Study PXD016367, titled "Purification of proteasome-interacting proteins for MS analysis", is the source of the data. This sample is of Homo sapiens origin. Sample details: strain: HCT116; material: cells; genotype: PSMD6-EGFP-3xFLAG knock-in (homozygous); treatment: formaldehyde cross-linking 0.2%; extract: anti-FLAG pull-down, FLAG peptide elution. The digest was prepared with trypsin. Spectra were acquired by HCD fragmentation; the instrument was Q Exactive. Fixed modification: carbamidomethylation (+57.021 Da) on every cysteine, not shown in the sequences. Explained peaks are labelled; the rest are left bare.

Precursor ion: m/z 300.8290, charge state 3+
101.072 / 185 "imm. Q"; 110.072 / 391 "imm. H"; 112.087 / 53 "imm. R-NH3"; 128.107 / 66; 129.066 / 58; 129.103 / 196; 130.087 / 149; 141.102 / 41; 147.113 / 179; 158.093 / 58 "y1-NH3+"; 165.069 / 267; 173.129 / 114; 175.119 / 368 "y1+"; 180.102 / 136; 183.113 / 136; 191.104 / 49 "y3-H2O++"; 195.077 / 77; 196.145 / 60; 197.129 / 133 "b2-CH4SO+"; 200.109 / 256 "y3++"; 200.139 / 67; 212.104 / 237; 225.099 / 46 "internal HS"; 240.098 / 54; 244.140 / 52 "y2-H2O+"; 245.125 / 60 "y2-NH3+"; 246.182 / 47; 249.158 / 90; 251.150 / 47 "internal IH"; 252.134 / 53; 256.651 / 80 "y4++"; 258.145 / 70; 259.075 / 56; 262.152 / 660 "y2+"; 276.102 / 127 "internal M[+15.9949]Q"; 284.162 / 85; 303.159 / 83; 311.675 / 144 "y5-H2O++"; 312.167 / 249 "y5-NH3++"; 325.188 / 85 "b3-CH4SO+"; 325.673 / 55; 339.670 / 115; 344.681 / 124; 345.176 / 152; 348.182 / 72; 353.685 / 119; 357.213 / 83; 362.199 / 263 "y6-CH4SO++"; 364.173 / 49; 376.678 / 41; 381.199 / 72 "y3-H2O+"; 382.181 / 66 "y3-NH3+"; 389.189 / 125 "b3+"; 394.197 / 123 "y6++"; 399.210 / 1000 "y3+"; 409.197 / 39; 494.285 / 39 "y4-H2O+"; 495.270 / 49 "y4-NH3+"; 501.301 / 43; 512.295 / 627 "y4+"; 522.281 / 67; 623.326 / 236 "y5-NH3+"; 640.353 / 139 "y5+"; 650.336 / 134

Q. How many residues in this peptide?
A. The peptide is 7 residues long.

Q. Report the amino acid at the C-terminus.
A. R, arginine.

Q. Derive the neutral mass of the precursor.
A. 899.465 Da = 3 × (m/z − 1.00728).

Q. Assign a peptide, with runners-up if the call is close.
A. IM[+15.9949]QIHSR - 99%